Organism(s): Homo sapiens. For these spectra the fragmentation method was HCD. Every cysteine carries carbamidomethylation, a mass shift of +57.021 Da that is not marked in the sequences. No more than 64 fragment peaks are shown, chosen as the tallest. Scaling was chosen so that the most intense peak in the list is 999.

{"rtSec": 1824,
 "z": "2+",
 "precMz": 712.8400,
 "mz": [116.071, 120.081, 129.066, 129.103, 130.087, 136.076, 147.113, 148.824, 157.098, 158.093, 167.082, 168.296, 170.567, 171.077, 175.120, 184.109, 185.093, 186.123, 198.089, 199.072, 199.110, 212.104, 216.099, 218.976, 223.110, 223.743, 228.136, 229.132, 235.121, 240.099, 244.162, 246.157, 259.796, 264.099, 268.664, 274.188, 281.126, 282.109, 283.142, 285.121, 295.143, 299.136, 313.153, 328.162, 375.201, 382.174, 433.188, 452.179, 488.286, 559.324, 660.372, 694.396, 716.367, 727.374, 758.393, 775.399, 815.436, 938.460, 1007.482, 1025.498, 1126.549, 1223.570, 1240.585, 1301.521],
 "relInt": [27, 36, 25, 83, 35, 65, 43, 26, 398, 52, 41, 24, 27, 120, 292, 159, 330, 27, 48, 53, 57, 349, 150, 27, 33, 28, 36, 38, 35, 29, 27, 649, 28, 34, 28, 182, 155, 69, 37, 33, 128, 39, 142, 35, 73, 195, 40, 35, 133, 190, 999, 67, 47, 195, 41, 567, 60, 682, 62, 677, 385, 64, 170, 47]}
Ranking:
1. SPNTSYDTALEAR	near certain
PTMs: none | Chemical formula: C59H93N17O24 | Theoretical neutral mass: 1423.6579 Da | Precursor error: +5.3 ppm | Explained intensity: 81% | Bonds covered: 11 of 12 | Protein match: Angiomotin (AMOT, Q4VCS5) | Residues: 714-726 | Organism: Homo sapiens | Order not fixed by the main ion series: S1-P2
Identified fragments: y6 660.372; y8 938.460; y9 1025.498; y2 246.157; y7 775.399; a2 157.098; y10 1126.549; PN internal 212.104; b2 185.093; y1 175.120; b4-H2O 382.174; y5 559.324; y11 1240.585; PN-CO internal 184.109; b3-H2O 281.126; NT internal 216.099; PNT internal 313.153; y4 488.286; PNT-H2O internal 295.143; y3 375.201; b3-NH3 282.109; immonium Y 136.076; y11-NH3 1223.570; y9-H2O 1007.482; y1-NH3 158.093; NT-H2O internal 198.089; b2-H2O 167.082; b3 299.136; y2-NH3 229.132